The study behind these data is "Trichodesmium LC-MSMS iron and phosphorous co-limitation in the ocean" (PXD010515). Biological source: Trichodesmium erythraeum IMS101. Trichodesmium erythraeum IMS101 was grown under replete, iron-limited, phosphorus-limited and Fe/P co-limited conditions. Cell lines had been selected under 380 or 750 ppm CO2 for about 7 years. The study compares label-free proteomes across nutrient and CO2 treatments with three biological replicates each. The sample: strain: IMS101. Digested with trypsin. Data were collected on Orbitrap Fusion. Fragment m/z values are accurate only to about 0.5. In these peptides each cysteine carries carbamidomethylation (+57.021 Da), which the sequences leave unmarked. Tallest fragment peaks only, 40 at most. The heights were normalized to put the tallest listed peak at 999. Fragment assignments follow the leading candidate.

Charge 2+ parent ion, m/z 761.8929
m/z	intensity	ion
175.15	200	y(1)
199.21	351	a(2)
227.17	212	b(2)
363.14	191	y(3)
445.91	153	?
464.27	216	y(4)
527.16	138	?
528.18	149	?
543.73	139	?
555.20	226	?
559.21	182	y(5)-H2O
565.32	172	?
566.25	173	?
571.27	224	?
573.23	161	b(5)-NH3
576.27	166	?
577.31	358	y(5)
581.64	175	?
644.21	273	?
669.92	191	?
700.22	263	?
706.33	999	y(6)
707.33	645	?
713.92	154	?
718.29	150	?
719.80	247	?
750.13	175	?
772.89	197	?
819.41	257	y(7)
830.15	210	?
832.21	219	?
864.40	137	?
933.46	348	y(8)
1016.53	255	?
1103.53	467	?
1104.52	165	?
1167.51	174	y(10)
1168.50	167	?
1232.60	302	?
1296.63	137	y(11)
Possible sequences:
1) LLESM(+15.99)NIELTSTR 99%
Monoisotopic mass: 1521.7709 Da
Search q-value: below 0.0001
Protein match: Histidine--tRNA ligase (hisS, Q118Q2)
Residues: 248-260
Species: Trichodesmium erythraeum
Measured neutral mass: 1521.771 Da